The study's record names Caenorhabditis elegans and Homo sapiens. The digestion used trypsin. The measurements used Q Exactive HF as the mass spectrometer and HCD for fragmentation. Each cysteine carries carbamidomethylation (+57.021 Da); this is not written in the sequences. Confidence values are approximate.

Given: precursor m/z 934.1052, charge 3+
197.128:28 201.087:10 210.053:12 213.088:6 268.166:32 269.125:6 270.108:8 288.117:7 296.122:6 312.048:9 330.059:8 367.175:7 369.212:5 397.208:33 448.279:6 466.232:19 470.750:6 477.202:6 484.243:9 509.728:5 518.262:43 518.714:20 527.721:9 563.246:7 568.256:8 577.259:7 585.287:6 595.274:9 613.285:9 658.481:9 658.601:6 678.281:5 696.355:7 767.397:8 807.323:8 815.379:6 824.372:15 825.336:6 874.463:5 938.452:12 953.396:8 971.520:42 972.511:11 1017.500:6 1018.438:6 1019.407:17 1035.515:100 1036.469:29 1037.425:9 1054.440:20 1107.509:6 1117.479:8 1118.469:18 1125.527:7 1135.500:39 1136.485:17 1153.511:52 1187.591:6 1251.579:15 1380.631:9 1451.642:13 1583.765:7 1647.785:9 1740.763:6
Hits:
  QTHVDNEETVPVAESEPGNATM(+15.99)STLK, probability 0.99
Modified residues: oxidation on M22 | Calculated monoisotopic mass: 2799.2869 Da | Precursor error: +2.5 ppm | Explained intensity: 76% | Backbone bonds with an ion: 13 of 25 | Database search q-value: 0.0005 | Source protein: TLC domain-containing protein (CELE_K12H6.6, Q9N5G9) | Neutral mass: 2799.294 Da | Order not shown by the fragments: Q1-H3, D5-E8, P11-V12, S15-E16, G18-N19, T21-M22, S23-K26
Matched peaks:
- int VP, 197.128
- int AE, 201.087
- b2-NH3, 213.088
- int PVA, 268.166
- int PGN, 269.125
- int AES-H2O, 270.108
- int AES, 288.117
- b3, 367.175
- int PVAE, 397.208
- y4, 448.279
- b4, 466.232
- b8²⁺, 477.202
- int PVAES, 484.243
- y10²⁺, 518.262
- b9-H2O²⁺, 518.714
- b9²⁺, 527.721
- b5-H2O, 563.246
- b10-H2O²⁺, 568.256
- b10²⁺, 577.259
- int PVAESE, 613.285
- b6-NH3, 678.281
- y6, 696.355
- y7, 767.397
- b7-NH3, 807.323
- y16-H2O²⁺, 815.379
- y9-CH4SO, 874.463
- y9, 938.452
- b8, 953.396
- y10-CH4SO, 971.520
- y10-H2O, 1017.500
- y10, 1035.515
- b9-NH3, 1037.425
- b9, 1054.440
- b10-H2O, 1135.500
- b10-NH3, 1136.485
- b10, 1153.511
- y12-CH4SO, 1187.591
- y12, 1251.579
- y13, 1380.631
- y14, 1451.642
- y16, 1647.785